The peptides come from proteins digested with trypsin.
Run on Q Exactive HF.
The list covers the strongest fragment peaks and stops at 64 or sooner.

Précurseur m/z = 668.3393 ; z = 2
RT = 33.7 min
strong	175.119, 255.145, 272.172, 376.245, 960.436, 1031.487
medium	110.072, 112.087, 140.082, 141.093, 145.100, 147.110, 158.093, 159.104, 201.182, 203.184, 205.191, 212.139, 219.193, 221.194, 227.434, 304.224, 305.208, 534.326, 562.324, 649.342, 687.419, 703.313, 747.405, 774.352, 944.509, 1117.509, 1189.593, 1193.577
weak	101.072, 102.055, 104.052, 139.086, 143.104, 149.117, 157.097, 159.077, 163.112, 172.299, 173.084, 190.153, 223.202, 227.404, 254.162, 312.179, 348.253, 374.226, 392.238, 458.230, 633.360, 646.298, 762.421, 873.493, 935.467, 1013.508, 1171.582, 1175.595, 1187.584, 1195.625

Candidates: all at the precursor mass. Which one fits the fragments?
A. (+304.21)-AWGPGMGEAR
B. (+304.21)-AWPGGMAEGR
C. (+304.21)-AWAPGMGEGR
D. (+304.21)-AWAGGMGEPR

Choice D, (+304.21)-AWAGGMGEPR.

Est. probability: 99%
Marked peaks: y1 (175.119), y2 (272.172), y4 (458.230), y6 (646.298), y7 (703.313), y8 (774.352), y9 (960.436), b1 (376.245), b2 (562.324), b3 (633.360), b5 (747.405), b7 (935.467), y1-NH3 (158.093), y2-H2O (254.162), y2-NH3 (255.145), a1 (348.253), a2 (534.326), Imm-E (102.055), Imm-M (104.052), Imm-R-NH3 (112.087), whole tag (305.208)